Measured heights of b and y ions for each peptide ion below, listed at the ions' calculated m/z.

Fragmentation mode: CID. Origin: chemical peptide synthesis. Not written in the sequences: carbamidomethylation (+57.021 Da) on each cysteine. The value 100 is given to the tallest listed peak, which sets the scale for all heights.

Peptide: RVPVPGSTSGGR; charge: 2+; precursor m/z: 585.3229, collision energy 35
175.119 3 y(1)
256.177 11 b(2)
289.162 1 y(3)
353.230 1 b(3)
359.678 10 y(8) 2+
376.194 4 y(4)
452.298 50 b(4)
457.738 1 y(10) 2+
469.756 1 b(10) 2+
477.242 3 y(5)
498.267 1 b(11) 2+
507.272 2 y(11) 2+
549.351 4 b(5)
564.274 13 y(6)
606.372 4 b(6)
621.295 4 y(7)
693.404 6 b(7)
718.348 47 y(8)
794.452 6 b(8)
817.416 3 y(9)
881.484 6 b(9)
914.469 100 y(10)
938.505 5 b(10)
995.527 17 b(11)
1013.537 46 y(11)

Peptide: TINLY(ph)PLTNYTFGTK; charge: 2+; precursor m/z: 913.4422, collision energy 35
305.182 1 y(3)
329.182 5 b(3)
442.266 5 b(4)
452.250 3 y(4)
466.230 1 y(8) 2+
522.772 2 y(9) 2+
553.298 4 y(5)
571.298 2 y(10) 2+
685.296 28 b(5)
692.813 6 y(11) 2+
716.361 4 y(6)
749.355 5 y(12) 2+
782.348 4 b(6)
806.376 46 y(13) 2+
830.404 7 y(7)
862.918 5 y(14) 2+
895.432 44 b(7)
931.452 6 y(8)
996.480 2 b(8)
1044.536 2 y(9)
1110.523 3 b(9)
1141.589 100 y(10)
1273.586 2 b(10)
1374.634 3 b(11)
1384.618 17 y(11)
1497.703 7 y(12)
1521.703 2 b(12)
1578.724 1 b(13)

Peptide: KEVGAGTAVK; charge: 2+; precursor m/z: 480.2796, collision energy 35
147.113 7 y(1)
243.140 1 b(5) 2+
246.181 3 y(2)
258.145 8 b(2)
271.650 2 b(6) 2+
302.177 2 y(7) 2+
317.218 3 y(3)
322.174 2 b(7) 2+
357.213 15 b(3)
407.227 3 b(9) 2+
414.235 6 b(4)
418.266 6 y(4)
475.287 16 y(5)
485.272 3 b(5)
542.293 4 b(6)
546.325 5 y(6)
603.346 32 y(7)
643.341 2 b(7)
702.414 77 y(8)
714.378 10 b(8)
813.446 36 b(9)
831.457 100 y(9)

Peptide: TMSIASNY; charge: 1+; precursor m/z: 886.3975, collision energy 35
296.124 6 y(2)
320.127 23 b(3)
383.156 16 y(3)
433.212 22 b(4)
454.193 87 y(4)
504.249 66 b(5)
567.277 37 y(5)
591.281 43 b(6)
654.309 100 y(6)
705.324 80 b(7)
785.350 6 y(7)

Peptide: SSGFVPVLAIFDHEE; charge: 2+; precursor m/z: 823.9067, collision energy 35
277.103 3 y(2)
379.161 8 b(4)
478.230 13 b(5)
575.282 3 b(6)
585.295 2 y(10) 2+
634.830 5 y(11) 2+
674.351 1 b(7)
676.257 16 y(5)
708.364 3 y(12) 2+
736.875 10 y(13) 2+
750.380 37 b(14) 2+
780.391 3 y(14) 2+
787.435 6 b(8)
789.341 8 y(6)
858.472 6 b(9)
860.378 8 y(7)
971.556 4 b(10)
973.463 6 y(8)
1072.531 3 y(9)
1118.625 1 b(11)
1169.584 100 y(10)
1233.651 2 b(12)
1268.652 9 y(11)
1370.710 2 b(13)

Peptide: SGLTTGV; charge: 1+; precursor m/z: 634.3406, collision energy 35
258.145 10 b(3)
276.155 9 y(3)
359.193 65 b(4)
377.203 41 y(4)
460.240 100 b(5)
490.287 26 y(5)
517.262 80 b(6)
547.309 20 y(6)